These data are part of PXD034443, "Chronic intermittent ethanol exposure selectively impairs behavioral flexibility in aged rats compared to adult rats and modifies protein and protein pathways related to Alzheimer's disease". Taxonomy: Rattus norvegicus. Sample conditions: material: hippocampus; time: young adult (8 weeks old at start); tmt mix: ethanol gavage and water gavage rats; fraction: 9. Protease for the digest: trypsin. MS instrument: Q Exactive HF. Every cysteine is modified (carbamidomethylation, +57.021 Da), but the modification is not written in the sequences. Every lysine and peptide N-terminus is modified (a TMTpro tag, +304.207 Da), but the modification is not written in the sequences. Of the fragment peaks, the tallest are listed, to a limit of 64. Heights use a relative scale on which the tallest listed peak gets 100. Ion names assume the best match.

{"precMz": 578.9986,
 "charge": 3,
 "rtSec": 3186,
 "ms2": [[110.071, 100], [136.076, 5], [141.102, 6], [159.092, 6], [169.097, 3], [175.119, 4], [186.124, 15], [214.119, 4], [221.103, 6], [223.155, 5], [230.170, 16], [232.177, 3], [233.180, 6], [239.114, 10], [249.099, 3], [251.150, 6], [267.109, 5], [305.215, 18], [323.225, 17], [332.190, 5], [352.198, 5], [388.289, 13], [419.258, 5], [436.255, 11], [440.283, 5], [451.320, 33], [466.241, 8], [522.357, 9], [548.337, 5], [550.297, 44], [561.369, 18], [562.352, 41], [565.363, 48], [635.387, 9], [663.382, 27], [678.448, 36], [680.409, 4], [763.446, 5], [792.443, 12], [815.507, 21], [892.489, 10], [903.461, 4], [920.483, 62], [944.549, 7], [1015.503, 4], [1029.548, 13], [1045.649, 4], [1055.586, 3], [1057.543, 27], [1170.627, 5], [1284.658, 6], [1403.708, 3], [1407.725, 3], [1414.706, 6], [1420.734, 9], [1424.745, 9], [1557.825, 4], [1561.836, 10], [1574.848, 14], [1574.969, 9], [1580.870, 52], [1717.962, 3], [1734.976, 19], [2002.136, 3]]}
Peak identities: 110.07 H immonium; 920.48 b5; 565.36 y2; 550.30 b2; 678.45 y3; 451.32 y1; 1057.54 b6; 663.38 b3; 815.51 y4; 1734.98 prec; 305.22 tag ion; 1029.55 a6; 436.26 b1; 892.49 a5; 239.11 EH-CO internal; 635.39 a3; 944.55 y5; 251.15 HL internal; 223.16 HL-CO internal; 1170.63 b7; 548.34 y2-NH3; 267.11 EH internal; 903.46 b5-NH3; 1055.59 y6-NH3; 249.10 EH-H2O internal
Proposed peptides: {"MNLQEHLNK": 0.99}
Elemental formula: C63[13C]14H129N17[15N]4O21S; Intensity explained: 60%; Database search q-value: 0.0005; Taxon: Rattus norvegicus; Observed mass: 1733.974 Da; Cleavage: one end was not made by the enzyme; Order not fixed by the main ion series: none